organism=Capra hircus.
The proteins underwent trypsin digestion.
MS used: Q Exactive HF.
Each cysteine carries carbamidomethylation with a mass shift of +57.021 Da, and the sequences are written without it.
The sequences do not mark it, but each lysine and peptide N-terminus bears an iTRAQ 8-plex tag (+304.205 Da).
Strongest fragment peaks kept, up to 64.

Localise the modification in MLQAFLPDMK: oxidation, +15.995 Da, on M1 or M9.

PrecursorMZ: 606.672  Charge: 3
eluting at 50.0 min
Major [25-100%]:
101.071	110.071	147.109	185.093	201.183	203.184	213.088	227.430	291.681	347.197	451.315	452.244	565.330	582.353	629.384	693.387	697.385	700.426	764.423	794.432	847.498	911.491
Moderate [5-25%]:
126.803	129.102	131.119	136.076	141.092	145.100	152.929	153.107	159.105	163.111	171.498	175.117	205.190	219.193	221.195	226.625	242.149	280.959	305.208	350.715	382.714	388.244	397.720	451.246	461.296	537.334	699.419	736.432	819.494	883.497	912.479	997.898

M1 fits b1 at 452.244, b3 at 693.387 and b4 at 764.423; the alternative, M9, fails to. M1 bears the modification, and the peptide is M[Oxidation]LQAFLPDMK.

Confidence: near certain
Fragment annotation: 101.071 -> immonium Q, 185.093 -> internal PD-CO, 213.088 -> internal PD, 242.149 -> internal LQ, 291.681 -> y2²⁺, 305.208 -> whole tag, 397.720 -> y4²⁺, 451.315 -> y1, 452.244 -> b1, 537.334 -> a2, 565.330 -> b2, 582.353 -> y2, 629.384 -> b3-CH4SO, 693.387 -> b3, 697.385 -> y3, 700.426 -> b4-CH4SO, 736.432 -> a4, 764.423 -> b4, 794.432 -> y4, 847.498 -> b5-CH4SO, 883.497 -> a5, 911.491 -> b5